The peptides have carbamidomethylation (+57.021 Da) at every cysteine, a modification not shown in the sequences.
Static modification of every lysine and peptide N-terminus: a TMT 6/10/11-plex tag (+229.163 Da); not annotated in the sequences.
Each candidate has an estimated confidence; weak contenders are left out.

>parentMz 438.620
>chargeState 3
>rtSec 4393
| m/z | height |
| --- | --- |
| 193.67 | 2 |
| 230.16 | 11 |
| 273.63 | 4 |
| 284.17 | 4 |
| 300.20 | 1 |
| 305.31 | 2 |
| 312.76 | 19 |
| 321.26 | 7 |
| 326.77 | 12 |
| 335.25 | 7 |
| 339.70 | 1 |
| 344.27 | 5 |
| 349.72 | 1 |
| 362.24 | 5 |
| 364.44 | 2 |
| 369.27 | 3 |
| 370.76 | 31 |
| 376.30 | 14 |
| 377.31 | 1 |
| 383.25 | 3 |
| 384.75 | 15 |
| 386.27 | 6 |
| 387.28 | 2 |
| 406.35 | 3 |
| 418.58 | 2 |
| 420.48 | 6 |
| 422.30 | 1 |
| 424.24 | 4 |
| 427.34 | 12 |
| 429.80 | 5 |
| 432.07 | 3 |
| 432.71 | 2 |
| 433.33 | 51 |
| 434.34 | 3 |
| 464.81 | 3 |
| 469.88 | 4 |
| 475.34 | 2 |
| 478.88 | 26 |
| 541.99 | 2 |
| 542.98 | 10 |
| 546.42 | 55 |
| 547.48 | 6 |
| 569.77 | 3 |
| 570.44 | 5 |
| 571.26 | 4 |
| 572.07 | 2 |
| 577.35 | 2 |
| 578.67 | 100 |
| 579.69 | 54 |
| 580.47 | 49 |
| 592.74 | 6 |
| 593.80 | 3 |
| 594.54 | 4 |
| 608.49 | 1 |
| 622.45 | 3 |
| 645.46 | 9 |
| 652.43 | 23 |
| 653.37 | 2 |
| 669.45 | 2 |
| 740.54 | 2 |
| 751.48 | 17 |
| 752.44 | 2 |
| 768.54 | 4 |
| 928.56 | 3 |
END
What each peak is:
ion	m/z
b3++	335.25
y1+	376.30
y1+ M+1	377.31
b4++	384.75
b1+	386.27
y2+	433.33
y2+ M+1	434.34
y6++	464.81
b6++	469.88
y3+	546.42
y3+ M+1	547.48
y4+	645.46
b3-NH3+	652.43
b3-NH3+ M+1	653.37
b3+	669.45
b4-NH3+	751.48
b4-NH3+ M+1	752.44
b4+	768.54
y6+	928.56
Match: RPWVLGK - 99%
Elemental formula: C57[13C]8H106N14[15N]2O12
Share of listed intensity explained: 34%
Cleavages seen: 5 of 6
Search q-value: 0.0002
Measured neutral mass: 1312.838 Da

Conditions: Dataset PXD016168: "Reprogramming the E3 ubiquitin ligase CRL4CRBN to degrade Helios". This sample is of Homo sapiens origin. Sample details: run type: fraction series; strain: Jurkat; material: cells; health: T-cell acute lymphoblastic leukemia cell line; time: 4 hours; tmt channels: vehicle (DMSO) x3, ALV1 1 µM, ALV2 1 µM; fraction: 22. Digestion was done with trypsin. Fragment spectra were generated by CID and measured on Orbitrap Fusion Lumos. Low-resolution MS/MS; allow 0.5 m/z on fragment masses.